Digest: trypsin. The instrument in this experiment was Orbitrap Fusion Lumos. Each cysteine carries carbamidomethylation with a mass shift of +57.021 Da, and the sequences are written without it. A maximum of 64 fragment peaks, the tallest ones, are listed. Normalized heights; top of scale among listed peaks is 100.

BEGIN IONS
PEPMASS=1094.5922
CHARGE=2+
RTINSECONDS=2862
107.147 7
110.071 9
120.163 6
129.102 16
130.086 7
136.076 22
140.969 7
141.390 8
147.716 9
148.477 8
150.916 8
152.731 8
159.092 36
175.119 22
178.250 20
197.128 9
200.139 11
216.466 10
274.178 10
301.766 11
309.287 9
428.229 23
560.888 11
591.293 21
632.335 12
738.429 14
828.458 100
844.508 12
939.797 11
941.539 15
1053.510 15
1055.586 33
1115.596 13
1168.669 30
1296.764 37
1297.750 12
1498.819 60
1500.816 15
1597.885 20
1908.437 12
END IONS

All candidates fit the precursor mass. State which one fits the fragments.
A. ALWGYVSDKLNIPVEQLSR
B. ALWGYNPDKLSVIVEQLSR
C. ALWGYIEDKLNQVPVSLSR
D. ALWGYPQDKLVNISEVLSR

A: ALWGYVSDKLNIPVEQLSR. Matched ions (b and y): 11 for A, 5 for B, 4 for C and 6 for D.

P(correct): 99%
Peak annotations: 136.076 (imm Y); 159.092 (imm W); 175.119 (y1); 197.128 (int PV); 428.229 (b4); 591.293 (b5); 632.335 (y5); 828.458 (y7); 941.539 (y8); 1055.586 (y9); 1115.596 (b10-18); 1168.669 (y10); 1296.764 (y11); 1498.819 (y13); 1597.885 (y14)